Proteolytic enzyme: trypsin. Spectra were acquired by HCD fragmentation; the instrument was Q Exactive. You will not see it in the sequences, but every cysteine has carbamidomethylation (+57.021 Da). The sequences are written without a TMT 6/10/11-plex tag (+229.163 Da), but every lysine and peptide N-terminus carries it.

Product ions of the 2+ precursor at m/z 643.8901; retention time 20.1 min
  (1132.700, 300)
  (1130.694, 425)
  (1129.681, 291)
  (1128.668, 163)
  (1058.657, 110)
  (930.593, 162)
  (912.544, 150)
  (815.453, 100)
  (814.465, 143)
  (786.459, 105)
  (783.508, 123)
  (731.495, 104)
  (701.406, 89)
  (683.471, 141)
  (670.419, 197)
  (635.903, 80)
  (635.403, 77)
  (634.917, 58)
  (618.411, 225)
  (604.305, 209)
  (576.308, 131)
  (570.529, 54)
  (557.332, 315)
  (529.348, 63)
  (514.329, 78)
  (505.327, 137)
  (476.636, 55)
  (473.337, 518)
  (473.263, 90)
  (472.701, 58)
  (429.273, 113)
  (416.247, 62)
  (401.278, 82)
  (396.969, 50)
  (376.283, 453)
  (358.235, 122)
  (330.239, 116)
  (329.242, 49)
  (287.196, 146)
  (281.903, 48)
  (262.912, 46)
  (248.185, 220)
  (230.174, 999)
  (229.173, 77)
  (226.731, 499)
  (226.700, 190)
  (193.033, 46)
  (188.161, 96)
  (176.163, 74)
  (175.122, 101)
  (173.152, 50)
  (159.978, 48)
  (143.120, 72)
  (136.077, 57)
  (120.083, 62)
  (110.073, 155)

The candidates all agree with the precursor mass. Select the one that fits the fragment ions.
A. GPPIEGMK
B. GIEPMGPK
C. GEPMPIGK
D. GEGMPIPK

Option D: GEGMPIPK. Matched b and y ion counts: 2 for A, 4 for B, 3 for C and 7 for D.

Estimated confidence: near certain
Fragment matches: {"whole tag": 230.174, "y(2)": 473.337, "y(1)": 376.283, "b(4)": 604.305, "b(1)": 287.196, "y(4)": 683.471, "a(4)": 576.308, "b(3)": 473.263, "b(2)": 416.247}
Likely also present: GAAQILEK (2+), giving b(2) 358.235, b(3) 429.273, y(2) 505.327, b(4) 557.332, y(3) 618.411, b(5) 670.419, y(4) 731.495, b(6) 783.508, b(7) 912.544, y(6) 930.593